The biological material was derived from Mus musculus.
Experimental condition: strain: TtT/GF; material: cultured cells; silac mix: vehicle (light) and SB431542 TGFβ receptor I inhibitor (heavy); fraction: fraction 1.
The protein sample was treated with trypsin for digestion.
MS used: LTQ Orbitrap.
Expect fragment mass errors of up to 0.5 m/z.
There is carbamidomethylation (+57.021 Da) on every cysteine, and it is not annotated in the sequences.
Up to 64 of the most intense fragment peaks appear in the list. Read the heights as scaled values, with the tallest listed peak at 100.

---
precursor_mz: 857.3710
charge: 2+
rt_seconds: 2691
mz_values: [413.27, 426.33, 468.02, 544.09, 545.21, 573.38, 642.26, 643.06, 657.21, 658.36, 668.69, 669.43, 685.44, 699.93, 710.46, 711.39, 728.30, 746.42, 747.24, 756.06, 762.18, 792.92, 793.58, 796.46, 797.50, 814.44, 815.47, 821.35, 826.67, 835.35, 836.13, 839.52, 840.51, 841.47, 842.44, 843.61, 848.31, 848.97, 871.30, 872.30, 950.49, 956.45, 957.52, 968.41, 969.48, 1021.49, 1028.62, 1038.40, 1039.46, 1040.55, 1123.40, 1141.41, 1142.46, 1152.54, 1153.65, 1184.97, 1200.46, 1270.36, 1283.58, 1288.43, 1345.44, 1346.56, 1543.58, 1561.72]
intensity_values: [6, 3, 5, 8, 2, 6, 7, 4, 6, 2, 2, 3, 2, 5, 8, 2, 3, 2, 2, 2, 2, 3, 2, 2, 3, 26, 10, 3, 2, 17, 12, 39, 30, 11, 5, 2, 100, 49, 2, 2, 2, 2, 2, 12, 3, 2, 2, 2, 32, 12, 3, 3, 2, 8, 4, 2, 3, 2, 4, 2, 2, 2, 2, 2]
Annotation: 426.33 = y4 | 573.38 = y5 +F | 710.46 = y6 +H | 839.52 = y7 +E | 968.41 = y8 +E | 1039.46 = y9 +A | 1152.54 = y10 +I | 1283.58 = y11 +M | 642.26 = y11 2+ | 699.93 = y12 2+ +D | 792.92 = y14 2+ +GE | 1141.41 = b10 | 1561.72 = b14 | 821.35 = y7-H2O | 1021.49 = y9-H2O | 544.09 = b5-H2O | 657.21 = b6-H2O | 728.30 = b7-H2O | 1123.40 = b10-H2O | 1543.58 = b14-H2O | 848.31 = precursor-H2O 2+ | 545.21 = b5-H2O isotope | 658.36 = b6-H2O isotope | 711.39 = y6 isotope | 969.48 = y8 isotope | 1040.55 = y9 isotope | 1142.46 = b10 isotope | 1153.65 = y10 isotope
Match: EGEDMIAEEHFGSEK[Label:13C(6)] 99%
Modifications: a heavy SILAC label on K15 | Chemical formula: C65[13C]6H106N18O29S | Theoretical neutral mass: 1712.7295 Da | Precursor mass error: -1.2 ppm | Bonds covered: 11 of 14 | Protein match: Spectrin beta chain, non-erythrocytic 1 (Sptbn1, Q62261) | Protein positions: 700-714 | Protein's organism: Mus musculus | Observed mass: 1712.727 Da | Stretches of unproven order: G2-E3, G12-E14